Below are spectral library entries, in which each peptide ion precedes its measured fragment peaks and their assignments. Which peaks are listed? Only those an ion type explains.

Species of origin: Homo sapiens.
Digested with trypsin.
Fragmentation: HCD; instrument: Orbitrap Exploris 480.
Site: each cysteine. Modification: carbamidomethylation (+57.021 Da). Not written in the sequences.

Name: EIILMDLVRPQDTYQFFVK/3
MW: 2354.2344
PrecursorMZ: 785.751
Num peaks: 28
120.081 33 F immonium
129.103 9 y1-H2O
130.087 12 y1-NH3
136.076 9 Y immonium
147.113 21 y1
197.128 15 y3++
199.181 17 internal II-CO
215.140 100 a2
225.125 14 b2-H2O
227.176 12 internal II
243.135 70 b2
246.183 16 y2
338.209 19 b3-H2O
356.220 23 b3
360.159 7 internal LMD
393.251 16 y3
451.296 7 b4-H2O
540.319 11 y4
714.873 10 y11++
764.405 13 y12++
820.949 13 y13++
821.450 19 y13++ M+1
878.456 38 y14++
932.494 10 y7
943.979 49 y15++
1000.525 42 y16++
1057.071 16 y17++
1057.566 36 y17++ M+1
Confidence in the match: 0.99